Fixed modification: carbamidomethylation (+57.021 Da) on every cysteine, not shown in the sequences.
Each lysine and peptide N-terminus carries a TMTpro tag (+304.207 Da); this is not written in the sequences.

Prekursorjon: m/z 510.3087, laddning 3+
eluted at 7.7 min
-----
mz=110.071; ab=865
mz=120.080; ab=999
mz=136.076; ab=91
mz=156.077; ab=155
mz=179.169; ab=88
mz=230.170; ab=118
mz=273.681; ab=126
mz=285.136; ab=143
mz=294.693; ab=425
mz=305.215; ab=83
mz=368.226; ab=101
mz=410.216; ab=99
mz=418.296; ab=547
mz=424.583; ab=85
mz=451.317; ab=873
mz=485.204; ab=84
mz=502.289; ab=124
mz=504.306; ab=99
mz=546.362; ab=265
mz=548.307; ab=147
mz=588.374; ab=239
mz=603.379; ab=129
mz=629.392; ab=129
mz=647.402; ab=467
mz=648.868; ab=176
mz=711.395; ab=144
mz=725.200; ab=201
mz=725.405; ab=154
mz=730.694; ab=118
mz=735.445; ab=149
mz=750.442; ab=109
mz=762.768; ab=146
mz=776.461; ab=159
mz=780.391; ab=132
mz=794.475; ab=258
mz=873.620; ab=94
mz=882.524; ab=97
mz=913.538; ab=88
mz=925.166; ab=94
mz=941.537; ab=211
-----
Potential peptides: {"LQTFFHK": "50%", "IQTFFHK": "50%"}
Precursor neutral mass: 1527.904 Da
Peak assignments (top candidate):
mz,ion
110.071,Imm-H
120.080,Imm-F
285.136,int(FH)
294.693,y2²⁺
305.215,intact tag
368.226,y3²⁺
418.296,b1
451.317,y1
504.306,p-H2O³⁺
546.362,b2
588.374,y2
629.392,b3-H2O
647.402,b3
735.445,y3
776.461,b4-H2O
794.475,b4
882.524,y4
913.538,a5
941.537,b5

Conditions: The sample is from Homo sapiens. The sample: run type: fraction series; material: spinal cord tissue; extract: high-pH reversed-phase peptide fraction; fraction: 43. Proteins were subjected to digestion with trypsin. Instrument and fragmentation method: Orbitrap Astral, HCD.